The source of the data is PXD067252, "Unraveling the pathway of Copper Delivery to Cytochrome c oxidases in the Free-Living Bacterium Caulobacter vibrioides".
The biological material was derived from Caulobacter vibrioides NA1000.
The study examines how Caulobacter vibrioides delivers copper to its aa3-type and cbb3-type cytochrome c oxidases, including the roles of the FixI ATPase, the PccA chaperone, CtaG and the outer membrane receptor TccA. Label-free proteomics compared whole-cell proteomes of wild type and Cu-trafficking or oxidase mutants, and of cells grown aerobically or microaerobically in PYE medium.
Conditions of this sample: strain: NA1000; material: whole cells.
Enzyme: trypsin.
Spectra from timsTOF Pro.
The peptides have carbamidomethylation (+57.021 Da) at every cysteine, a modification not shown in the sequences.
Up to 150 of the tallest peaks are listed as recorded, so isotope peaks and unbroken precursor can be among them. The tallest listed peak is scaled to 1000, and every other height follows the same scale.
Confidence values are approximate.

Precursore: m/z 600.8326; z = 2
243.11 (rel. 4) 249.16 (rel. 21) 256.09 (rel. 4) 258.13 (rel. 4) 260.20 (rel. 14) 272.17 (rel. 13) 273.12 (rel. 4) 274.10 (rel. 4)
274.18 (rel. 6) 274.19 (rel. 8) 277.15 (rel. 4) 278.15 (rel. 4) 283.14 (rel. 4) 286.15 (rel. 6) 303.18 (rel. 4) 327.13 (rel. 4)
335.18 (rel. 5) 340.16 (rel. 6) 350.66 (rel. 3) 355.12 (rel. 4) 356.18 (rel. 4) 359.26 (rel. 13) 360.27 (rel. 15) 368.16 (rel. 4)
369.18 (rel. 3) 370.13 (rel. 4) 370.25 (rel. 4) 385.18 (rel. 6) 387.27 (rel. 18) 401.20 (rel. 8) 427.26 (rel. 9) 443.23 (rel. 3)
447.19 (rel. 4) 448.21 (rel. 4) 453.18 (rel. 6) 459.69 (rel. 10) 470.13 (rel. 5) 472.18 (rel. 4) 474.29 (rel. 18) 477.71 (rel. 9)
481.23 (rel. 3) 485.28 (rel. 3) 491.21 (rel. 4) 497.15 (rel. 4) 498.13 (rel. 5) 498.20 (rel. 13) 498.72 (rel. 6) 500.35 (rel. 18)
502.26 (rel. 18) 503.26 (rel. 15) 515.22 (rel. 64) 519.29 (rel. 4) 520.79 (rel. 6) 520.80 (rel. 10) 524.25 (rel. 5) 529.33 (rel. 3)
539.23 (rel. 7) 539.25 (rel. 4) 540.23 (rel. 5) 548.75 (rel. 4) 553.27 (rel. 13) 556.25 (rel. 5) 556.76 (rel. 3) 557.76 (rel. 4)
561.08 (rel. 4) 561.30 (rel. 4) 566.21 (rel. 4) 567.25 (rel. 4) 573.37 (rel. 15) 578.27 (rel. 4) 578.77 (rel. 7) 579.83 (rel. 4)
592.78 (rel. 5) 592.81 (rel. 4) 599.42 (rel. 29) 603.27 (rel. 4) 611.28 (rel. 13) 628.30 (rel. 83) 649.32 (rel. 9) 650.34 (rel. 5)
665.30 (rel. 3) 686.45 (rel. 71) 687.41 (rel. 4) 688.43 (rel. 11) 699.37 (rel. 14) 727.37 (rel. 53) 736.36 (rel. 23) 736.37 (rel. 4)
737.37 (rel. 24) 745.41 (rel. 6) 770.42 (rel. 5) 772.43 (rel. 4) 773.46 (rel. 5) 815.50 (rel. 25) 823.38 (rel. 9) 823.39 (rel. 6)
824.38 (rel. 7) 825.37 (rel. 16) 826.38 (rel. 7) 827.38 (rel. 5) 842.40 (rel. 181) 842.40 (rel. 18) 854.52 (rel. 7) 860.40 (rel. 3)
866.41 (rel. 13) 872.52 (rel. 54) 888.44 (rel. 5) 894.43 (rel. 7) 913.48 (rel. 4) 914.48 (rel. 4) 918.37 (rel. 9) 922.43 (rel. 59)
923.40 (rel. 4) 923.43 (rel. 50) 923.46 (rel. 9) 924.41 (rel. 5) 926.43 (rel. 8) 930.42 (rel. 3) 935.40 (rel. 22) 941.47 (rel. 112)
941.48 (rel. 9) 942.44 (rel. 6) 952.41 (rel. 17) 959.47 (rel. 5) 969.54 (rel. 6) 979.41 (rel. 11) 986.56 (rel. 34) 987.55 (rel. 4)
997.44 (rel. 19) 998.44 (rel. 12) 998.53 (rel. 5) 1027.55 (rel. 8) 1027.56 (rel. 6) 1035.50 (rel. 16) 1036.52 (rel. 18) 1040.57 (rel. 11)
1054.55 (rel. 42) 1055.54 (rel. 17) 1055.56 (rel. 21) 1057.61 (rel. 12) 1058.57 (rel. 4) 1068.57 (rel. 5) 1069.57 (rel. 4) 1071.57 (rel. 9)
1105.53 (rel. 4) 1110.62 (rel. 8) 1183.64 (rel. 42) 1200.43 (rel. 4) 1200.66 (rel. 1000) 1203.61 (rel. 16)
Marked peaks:
* 260.20 = y2
* 359.26 = y3
* 474.29 = y4
* 573.37 = y5
* 686.45 = y6
* 286.15 = b2
* 515.22 = b4
* 628.30 = b5
* 727.37 = b6
* 842.40 = b7
* 941.47 = b8
* 1054.55 = b9
* 498.20 = b4-NH3
* 611.28 = b5-NH3
* 825.37 = b7-NH3
* 923.46 = b8-H2O
* 699.37 = a6
* 913.48 = a8
* 1200.66 = parent
* 427.26 = LVDV internal
* 826.38 = b7-NH3 isotope
* 827.38 = b7-NH3 2nd isotope
* 914.48 = a8 isotope
* 1055.56 = b9 isotope
Putative IDs: {"RENDLVDVIK": "99%"}
Chemical formula: C51H89N15O18; Monoisotopic mass: 1199.6510 Da; Precursor mass error: -0.3 ppm; Bonds covered: 7 of 9; Protein match: TonB-dependent receptor (CCNA_00451, A0A0H3C3S0); Protein positions: 65-74; Precursor neutral mass: 1199.651 Da
Likely co-fragmented peptide: AAANGESVILVR (2+), giving y2 274.19, b5 385.18, y3 387.27, y4 500.35, y5 599.42, y7 815.50, y8 872.52, y9 986.56